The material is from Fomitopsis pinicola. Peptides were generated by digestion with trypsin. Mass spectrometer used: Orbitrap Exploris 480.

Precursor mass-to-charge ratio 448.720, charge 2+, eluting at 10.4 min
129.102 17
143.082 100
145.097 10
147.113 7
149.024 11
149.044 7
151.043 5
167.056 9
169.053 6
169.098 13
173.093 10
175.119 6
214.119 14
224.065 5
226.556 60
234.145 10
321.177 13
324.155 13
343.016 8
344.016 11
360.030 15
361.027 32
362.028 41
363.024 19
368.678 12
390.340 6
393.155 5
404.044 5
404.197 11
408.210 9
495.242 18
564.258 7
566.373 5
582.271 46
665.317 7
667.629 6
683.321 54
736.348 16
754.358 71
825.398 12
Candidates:
1. AAATSSSSSK (high, 99%)
Mods: none | Formula: C34H61N11O17 | Share of listed intensity explained: 61% | Bond coverage: 9 of 9 | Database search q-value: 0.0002 | From protein: 40S ribosomal protein S25 (FOMPIDRAFT_1022498, S8EII4) | Observed mass: 895.425 Da
Assigned peaks:
129.102	y1-H2O
143.082	b2
145.097	int AT-CO
147.113	y1
173.093	int AT
214.119	b3
234.145	y2
321.177	y3
368.678	y8-H2O++
404.197	y9-H2O++
408.210	y4
495.242	y5
564.258	y6-H2O
582.271	y6
665.317	y7-H2O
683.321	y7
736.348	y8-H2O
754.358	y8
825.398	y9